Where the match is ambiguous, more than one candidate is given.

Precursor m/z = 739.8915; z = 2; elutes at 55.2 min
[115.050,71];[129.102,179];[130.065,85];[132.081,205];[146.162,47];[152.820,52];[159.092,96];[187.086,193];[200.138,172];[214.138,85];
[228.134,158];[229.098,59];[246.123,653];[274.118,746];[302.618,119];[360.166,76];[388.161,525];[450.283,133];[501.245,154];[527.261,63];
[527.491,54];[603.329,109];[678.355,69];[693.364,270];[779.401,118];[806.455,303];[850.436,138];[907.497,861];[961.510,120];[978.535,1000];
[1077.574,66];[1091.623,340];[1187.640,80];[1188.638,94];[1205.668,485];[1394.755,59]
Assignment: SWNLATLNEFRK (0.99)
Modified residues: none | Formula: C67H103N19O19 | Matched intensity: 82% | Backbone bonds with an ion: 7 of 11 | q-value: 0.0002 | From protein: linoleate 8R-lipoxygenase (ASPBRDRAFT_127895, A0A1L9UH05) | Position in protein: 483-494 | Measured neutral mass: 1477.768 Da | Residues the ladder does not order: S1-W2, N8-E9, F10-K12
Fragment annotation: 129.10 is y(1)-H2O | 159.09 is immonium W | 200.14 is int. NL-CO | 228.13 is int. NL | 246.12 is a(2) | 274.12 is b(2) | 360.17 is a(3) | 388.16 is b(3) | 450.28 is y(3) | 501.25 is b(4) | 603.33 is y(10)++ | 693.36 is y(5) | 806.46 is y(6) | 907.50 is y(7) | 961.51 is y(8)-NH3 | 978.54 is y(8) | 1091.62 is y(9) | 1187.64 is y(10)-H2O | 1188.64 is y(10)-NH3 | 1205.67 is y(10)

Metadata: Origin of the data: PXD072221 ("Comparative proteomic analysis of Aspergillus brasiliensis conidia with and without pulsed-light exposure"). Organism(s): Aspergillus brasiliensis CBS 101740. Protein cleavage by trypsin. What were the spectra measured on? Q Exactive HF.